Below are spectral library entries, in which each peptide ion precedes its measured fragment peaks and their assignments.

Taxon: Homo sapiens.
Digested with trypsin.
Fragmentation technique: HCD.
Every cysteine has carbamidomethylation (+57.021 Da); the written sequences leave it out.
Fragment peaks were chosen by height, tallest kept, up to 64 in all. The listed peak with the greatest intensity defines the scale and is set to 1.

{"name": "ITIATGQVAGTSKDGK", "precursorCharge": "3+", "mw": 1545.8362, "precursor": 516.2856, "peaks": [[110.071,0.085],[120.080,0.157],[129.102,0.836,"y1-H2O"],[130.086,0.220,"y1-NH3"],[131.118,0.081],[136.076,0.102],[142.122,0.200],[147.113,0.281,"y1"],[155.082,0.075,"AT-H2O internal"],[157.134,0.123,"IA-CO internal"],[159.077,0.075,"TG internal"],[169.134,0.096],[171.113,0.123,"VA internal"],[173.092,0.199,"AT internal"],[173.128,0.271],[175.119,0.391],[183.113,0.075],[183.149,0.094],[185.128,0.146,"IA internal"],[185.165,0.075],[186.087,0.120,"GQ internal"],[186.124,0.100,"y2-H2O"],[187.144,0.879,"a2"],[197.128,0.236,"b2-H2O"],[201.124,0.127],[204.134,0.242,"y2"],[213.160,0.080],[215.139,0.532,"b2"],[240.135,0.086],[247.141,0.076],[268.166,0.095,"TIA-H2O internal"],[270.146,0.074],[286.175,0.158,"TIA internal"],[287.134,0.188,"TGQ internal"],[310.212,0.147,"b3-H2O"],[316.108,0.124],[319.163,0.075,"y3"],[358.173,0.074,"ATGQ internal"],[369.177,0.087],[387.188,0.115],[447.257,0.084,"y4"],[457.241,0.083],[485.764,0.074],[487.251,0.087,"y10-NH3++"],[489.231,0.090],[492.280,0.124],[498.304,0.123],[506.760,0.084],[524.276,0.106,"y11++"],[534.289,0.122,"y5"],[560.268,0.116],[574.799,0.091,"y12++"],[610.317,0.149,"y13++"],[666.858,0.112,"y14++"],[672.343,0.096],[677.362,0.107],[692.357,0.592,"y7"],[717.305,0.081],[745.387,0.163,"y8-H2O"],[763.393,1.000,"y8"],[862.463,0.376,"y9"],[1047.538,0.198,"y11"],[1148.590,0.170,"y12"],[1219.627,0.169,"y13"]]}
Confidence: 99%

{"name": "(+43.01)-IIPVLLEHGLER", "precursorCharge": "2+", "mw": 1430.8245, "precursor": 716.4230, "peaks": [[183.188,0.079],[197.128,0.154,"PV internal"],[199.179,0.024],[201.087,0.057],[209.204,0.029],[214.171,0.026],[221.221,0.076],[222.216,0.302],[270.181,0.076,"b2"],[282.256,0.052],[285.155,0.031],[310.211,0.130,"IPV internal"],[313.240,0.028],[314.173,0.028],[320.286,0.115],[321.284,0.351],[322.292,0.047],[337.242,0.044],[352.225,0.037],[359.203,0.054],[367.234,0.027,"b3"],[423.294,0.030,"IPVL internal"],[431.318,0.026],[432.316,0.075],[450.327,0.058],[456.249,0.071],[474.279,0.051],[483.265,0.045],[483.770,0.124,"y8++"],[491.768,0.055],[521.365,0.064],[533.302,0.034,"y9++"],[552.339,0.033,"PVLLE internal"],[581.831,1.000,"y10++"],[598.292,0.126],[611.324,0.124,"y5"],[638.374,0.125,"y11++"],[666.391,0.047],[667.308,0.165],[677.442,0.041],[681.941,0.068],[682.445,0.069],[685.323,0.262],[694.913,0.029],[696.911,0.047],[708.404,0.026],[720.467,0.044],[740.367,0.156,"y6"],[770.410,0.044],[772.350,0.034],[780.395,0.348],[798.407,0.253],[850.508,0.039],[853.449,0.195,"y7"],[874.410,0.030],[883.528,0.047],[893.476,0.028],[911.490,0.193],[966.533,0.194,"y8"],[972.552,0.027],[982.528,0.083],[1065.606,0.064,"y9"],[1111.566,0.058],[1162.653,0.702,"y10"]]}
Confidence: 90%

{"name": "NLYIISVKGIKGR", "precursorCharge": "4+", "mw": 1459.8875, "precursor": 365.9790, "peaks": [[110.072,0.036],[119.049,0.035],[120.081,0.115],[129.102,0.686],[136.076,0.715,"imm Y"],[138.091,0.050],[141.102,0.105],[143.118,0.060],[146.060,0.134],[147.113,0.038],[155.118,0.148],[159.113,0.199,"SV-CO internal"],[166.087,0.044],[173.128,0.061,"IS-CO internal"],[175.119,0.130,"y1"],[183.113,0.223,"IS-H2O internal"],[187.108,0.042,"SV internal"],[199.181,0.250,"II-CO internal"],[200.139,0.413,"a2"],[201.123,0.104,"IS internal"],[211.108,0.055,"b2-NH3"],[227.175,0.061,"II internal"],[228.134,0.051,"b2"],[228.171,0.055,"VK internal"],[232.140,0.259,"y2"],[249.160,0.582,"LY-CO internal"],[259.143,0.036],[260.197,0.052],[265.674,0.058,"y5++"],[277.155,0.118,"LY internal"],[282.182,0.101,"y8+++"],[287.139,0.321],[315.133,0.066],[319.877,0.059,"y9+++"],[321.209,0.146,"y6-NH3++"],[329.148,0.137],[329.722,0.435,"y6++"],[347.146,0.033],[357.144,0.229],[357.467,0.067],[357.716,0.124],[357.968,0.074],[360.234,0.185,"y3"],[379.255,0.173,"y7++"],[391.197,0.104,"b3"],[414.259,0.041,"y8-NH3++"],[422.771,0.992,"y8++"],[428.265,0.032],[442.233,0.083],[470.236,0.093],[470.303,0.094,"y9-H2O++"],[473.319,0.089,"y4"],[479.314,0.587,"y9++"],[485.312,0.044],[504.327,0.069],[513.316,0.056,"y5-NH3"],[530.341,1.000,"y5"],[535.858,0.097,"y10++"],[536.358,0.118,"y10++ isotope"],[583.315,0.050],[619.349,0.084],[658.435,0.354,"y6"],[757.503,0.078,"y7"],[844.533,0.115,"y8"]]}
Confidence: 99%